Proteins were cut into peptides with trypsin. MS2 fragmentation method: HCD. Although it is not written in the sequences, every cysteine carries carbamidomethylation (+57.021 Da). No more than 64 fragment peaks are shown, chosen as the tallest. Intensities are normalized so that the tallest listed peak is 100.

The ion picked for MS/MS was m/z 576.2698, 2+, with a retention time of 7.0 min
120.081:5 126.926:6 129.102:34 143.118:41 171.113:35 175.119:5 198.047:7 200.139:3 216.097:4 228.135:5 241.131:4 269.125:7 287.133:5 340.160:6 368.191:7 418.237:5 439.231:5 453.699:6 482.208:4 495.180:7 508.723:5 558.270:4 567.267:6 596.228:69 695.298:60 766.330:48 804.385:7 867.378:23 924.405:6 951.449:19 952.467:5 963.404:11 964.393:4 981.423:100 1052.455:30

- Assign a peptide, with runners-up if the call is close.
  VAGGTAVTCCR
Posterior probability: 0.99

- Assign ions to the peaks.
  143.118 → a2
171.113 → b2
175.119 → y1
200.139 → a3
216.097 → internal-GGT
228.135 → b3
287.133 → internal-AGGT
368.191 → b5-H2O
439.231 → b6-H2O
453.699 → y8-H2O^2
482.208 → y9-H2O^2
495.180 → y3
567.267 → parent-H2O^2
596.228 → y4
695.298 → y5
766.330 → y6
867.378 → y7
924.405 → y8
963.404 → y9-H2O
964.393 → y9-NH3
981.423 → y9
1052.455 → y10

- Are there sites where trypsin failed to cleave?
  Count: 0.

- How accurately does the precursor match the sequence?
  Taking 576.2684 as the calculated m/z, the error equals +2.4 ppm.